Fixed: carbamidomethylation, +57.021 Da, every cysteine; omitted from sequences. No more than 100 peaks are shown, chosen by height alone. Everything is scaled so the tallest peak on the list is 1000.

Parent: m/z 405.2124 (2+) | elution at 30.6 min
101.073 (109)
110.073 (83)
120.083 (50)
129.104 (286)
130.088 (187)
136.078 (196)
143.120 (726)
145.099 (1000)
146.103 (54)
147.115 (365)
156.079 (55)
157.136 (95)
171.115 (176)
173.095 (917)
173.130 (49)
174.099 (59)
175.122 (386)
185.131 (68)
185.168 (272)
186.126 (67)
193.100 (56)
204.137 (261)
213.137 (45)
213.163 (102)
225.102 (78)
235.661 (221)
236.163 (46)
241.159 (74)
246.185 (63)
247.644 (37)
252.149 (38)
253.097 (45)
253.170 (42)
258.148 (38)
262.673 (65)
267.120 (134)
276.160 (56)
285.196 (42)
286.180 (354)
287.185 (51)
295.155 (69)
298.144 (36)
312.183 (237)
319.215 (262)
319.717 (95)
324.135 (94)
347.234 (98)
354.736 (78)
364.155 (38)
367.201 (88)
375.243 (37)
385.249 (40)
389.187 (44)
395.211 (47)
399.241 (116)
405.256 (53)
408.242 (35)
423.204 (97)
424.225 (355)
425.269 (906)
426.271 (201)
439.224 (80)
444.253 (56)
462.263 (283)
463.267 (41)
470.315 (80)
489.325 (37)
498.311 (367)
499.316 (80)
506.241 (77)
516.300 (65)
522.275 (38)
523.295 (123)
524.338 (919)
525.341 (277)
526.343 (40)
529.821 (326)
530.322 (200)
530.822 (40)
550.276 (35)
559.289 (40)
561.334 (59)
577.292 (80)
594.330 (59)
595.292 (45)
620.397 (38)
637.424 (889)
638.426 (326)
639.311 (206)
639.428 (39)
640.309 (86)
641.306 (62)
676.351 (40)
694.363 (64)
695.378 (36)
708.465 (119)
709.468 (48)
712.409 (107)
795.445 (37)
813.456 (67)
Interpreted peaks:
y1+ +K 147.115
y2+ +E 276.160
y3+ +Y 439.224
y5+ +AE 639.311
b2+ +GL 171.115
y1-H2O+ 129.104
y1-NH3+ 130.088
y2-H2O+ 258.148
a2+ 143.120
immonium Y 136.078
y5+ M+1 640.309
Candidate: GLAEYEK [90%]
Formula: C36H56N8O13
Precursor error: +16.7 ppm
Share of listed intensity explained: 15%
Bond coverage: 4 of 6
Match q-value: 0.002
Neutral mass: 808.410 Da
Probable co-eluting peptide: TALVIHR, charge 2, m/z 405.26; its peaks: b2+ 173.095, y1+ 175.122, b3+ 286.180, y2+ 312.183, b4+ 385.249, y3+ 425.269, y4+ 524.338, y5+ 637.424, y6+ 708.465

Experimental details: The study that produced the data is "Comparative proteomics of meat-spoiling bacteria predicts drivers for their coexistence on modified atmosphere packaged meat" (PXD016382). Digested with trypsin. Mass spectrometer: Q Exactive HF-X. Fragmentation method: HCD.